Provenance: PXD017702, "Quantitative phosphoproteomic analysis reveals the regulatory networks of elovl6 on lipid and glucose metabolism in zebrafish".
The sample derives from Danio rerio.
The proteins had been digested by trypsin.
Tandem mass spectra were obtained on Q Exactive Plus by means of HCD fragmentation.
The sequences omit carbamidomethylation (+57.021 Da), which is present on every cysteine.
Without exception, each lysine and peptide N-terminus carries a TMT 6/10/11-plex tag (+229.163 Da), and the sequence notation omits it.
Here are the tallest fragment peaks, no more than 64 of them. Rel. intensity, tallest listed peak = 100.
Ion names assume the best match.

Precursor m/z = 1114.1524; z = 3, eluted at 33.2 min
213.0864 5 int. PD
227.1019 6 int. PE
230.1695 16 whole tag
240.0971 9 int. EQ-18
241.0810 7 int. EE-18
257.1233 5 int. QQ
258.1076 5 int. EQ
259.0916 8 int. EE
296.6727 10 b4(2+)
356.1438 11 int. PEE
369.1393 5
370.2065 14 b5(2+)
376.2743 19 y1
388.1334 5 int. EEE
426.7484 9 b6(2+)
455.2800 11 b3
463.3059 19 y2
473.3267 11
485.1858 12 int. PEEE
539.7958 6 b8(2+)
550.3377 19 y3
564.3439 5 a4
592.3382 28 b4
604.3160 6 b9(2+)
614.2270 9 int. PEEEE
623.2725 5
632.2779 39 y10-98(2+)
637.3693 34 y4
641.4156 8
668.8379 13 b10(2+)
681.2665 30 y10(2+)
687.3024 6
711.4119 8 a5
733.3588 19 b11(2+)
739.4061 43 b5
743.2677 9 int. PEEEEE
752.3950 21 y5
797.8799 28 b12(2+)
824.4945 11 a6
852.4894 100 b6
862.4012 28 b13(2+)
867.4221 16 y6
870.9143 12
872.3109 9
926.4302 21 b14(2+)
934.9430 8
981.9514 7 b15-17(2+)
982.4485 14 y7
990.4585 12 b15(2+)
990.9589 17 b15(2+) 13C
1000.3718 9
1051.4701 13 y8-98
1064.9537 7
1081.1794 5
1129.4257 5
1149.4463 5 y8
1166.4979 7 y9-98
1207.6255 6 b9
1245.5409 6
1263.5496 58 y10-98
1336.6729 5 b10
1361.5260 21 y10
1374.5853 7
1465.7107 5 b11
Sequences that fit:
1) GPAHFLPEEEEEEQQPDS(ph)DDDSSSK (prob. 99%)
PTMs: phosphorylation on S18
Mass error: +0.2 ppm
Explained intensity: 89%
Bonds covered: 20 of 24
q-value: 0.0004
Residues the ladder does not order: G1-A3, P7-E8, P16-D17